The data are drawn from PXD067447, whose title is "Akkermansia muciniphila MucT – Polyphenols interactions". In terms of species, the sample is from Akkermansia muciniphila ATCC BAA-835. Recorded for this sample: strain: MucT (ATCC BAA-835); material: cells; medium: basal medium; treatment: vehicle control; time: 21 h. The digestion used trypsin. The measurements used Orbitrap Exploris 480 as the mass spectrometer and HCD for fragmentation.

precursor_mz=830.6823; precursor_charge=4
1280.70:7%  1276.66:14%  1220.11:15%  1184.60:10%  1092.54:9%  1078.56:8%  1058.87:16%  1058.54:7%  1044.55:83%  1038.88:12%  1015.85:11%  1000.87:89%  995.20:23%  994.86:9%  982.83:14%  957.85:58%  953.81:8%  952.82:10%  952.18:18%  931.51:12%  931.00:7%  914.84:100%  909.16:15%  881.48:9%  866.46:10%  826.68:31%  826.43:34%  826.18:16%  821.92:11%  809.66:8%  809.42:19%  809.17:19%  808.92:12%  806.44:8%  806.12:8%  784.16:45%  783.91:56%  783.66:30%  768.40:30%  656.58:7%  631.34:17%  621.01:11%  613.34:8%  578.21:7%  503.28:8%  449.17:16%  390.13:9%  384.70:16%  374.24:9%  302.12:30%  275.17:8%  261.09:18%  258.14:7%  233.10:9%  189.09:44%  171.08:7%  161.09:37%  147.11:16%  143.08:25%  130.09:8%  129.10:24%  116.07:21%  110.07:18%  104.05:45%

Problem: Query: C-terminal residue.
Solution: Lysine [K].

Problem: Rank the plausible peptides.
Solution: STMEEPTEGLRVELRPVDSGLAALHQEVQK - 99%

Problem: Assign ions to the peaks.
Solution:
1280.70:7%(y12+)  1276.66:14%(b24++)  1220.11:15%(b23++)  1184.60:10%(b22++)  1092.54:9%(b20++)  1078.56:8%(unknown)  1058.87:16%(b29+++ iso1)  1058.54:7%(b29+++)  1044.55:83%(y28+++)  1038.88:12%(unknown)  1015.85:11%(b28+++)  1000.87:89%(y27+++)  995.20:23%(unknown)  994.86:9%(unknown)  982.83:14%(b27+++)  957.85:58%(y26+++)  953.81:8%(unknown)  952.82:10%(unknown)  952.18:18%(unknown)  931.51:12%(unknown)  931.00:7%(unknown)  914.84:100%(y25+++)  909.16:15%(unknown)  881.48:9%(y7+)  866.46:10%(unknown)  826.68:31%(p-NH3++++ iso1)  826.43:34%(p-NH3++++)  826.18:16%(p-H2O++++)  821.92:11%(unknown)  809.66:8%(unknown)  809.42:19%(y29++++ iso2)  809.17:19%(y29++++ iso1)  808.92:12%(y29++++)  806.44:8%(unknown)  806.12:8%(unknown)  784.16:45%(y28++++ iso2)  783.91:56%(y28++++ iso1)  783.66:30%(y28++++)  768.40:30%(y6+)  656.58:7%(unknown)  631.34:17%(y5+)  621.01:11%(y17+++)  613.34:8%(y5-H2O+)  578.21:7%(b5+)  503.28:8%(y4+)  449.17:16%(b4+)  390.13:9%(int. MEE)  384.70:16%(y6++)  374.24:9%(y3+)  302.12:30%(b3-H2O+)  275.17:8%(y2+)  261.09:18%(int. ME)  258.14:7%(y2-NH3+)  233.10:9%(int. TM)  189.09:44%(b2+)  171.08:7%(b2-H2O+)  161.09:37%(a2+)  147.11:16%(y1+)  143.08:25%(int. AA)  130.09:8%(y1-NH3+)  129.10:24%(y1-H2O+)  116.07:21%(unknown)  110.07:18%(imm(H))  104.05:45%(imm(M))